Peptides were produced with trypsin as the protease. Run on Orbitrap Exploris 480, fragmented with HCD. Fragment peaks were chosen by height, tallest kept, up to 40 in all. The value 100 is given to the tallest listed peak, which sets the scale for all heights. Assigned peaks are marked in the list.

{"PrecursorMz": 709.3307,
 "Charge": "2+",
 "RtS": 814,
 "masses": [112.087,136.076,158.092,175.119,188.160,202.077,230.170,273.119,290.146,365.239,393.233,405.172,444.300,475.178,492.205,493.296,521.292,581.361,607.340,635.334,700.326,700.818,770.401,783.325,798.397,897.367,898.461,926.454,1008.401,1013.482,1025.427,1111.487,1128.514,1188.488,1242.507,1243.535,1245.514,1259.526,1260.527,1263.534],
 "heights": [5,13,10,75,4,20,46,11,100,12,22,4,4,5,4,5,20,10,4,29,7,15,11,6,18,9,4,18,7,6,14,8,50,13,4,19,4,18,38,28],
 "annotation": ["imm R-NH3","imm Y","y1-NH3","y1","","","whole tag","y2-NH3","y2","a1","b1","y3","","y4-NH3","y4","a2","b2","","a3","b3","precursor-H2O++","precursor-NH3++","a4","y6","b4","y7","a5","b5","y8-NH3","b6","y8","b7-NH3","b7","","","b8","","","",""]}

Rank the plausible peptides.
(tmt)-YQNYQSDDR 99%

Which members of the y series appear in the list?
y1, y2, y3, y4, y6, y7 and y8.

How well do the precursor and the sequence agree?
The calculated value is m/z 709.3309, and the resulting error is -0.3 ppm.

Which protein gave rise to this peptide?
SusC/RagA family TonB-linked outer membrane protein (AOB46_06790, A0A0N0IX52, Chryseobacterium indologenes), residues 407 to 415.